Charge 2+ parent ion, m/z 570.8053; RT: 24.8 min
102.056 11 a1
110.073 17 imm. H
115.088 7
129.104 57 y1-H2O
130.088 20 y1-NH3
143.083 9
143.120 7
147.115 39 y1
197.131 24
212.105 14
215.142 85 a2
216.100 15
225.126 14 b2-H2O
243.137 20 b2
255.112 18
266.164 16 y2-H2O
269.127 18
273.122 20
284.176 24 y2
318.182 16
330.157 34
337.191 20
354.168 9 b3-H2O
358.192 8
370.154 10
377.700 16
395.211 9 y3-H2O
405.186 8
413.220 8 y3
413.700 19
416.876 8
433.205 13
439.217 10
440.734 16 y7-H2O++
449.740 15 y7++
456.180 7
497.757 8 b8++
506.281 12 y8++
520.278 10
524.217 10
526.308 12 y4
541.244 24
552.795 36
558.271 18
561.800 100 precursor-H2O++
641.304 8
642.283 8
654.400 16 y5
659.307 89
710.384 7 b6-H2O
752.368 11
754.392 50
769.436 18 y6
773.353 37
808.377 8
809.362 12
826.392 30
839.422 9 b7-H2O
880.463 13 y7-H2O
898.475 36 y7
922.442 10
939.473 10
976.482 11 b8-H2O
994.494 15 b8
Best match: EIEDKIEHK
Estimated probability: 0.99
Modified residues: none
Matched intensity: 48%
Backbone bonds with an ion: 8 of 8
Precursor neutral mass: 1139.596 Da
Stretches of unproven order: none

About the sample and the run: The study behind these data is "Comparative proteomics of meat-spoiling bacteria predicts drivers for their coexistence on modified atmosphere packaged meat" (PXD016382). The sample: material: bacterial cells; medium: meat simulation medium; time: exponential growth phase. Digestion enzyme: trypsin. Spectra were recorded on Q Exactive HF-X using HCD fragmentation.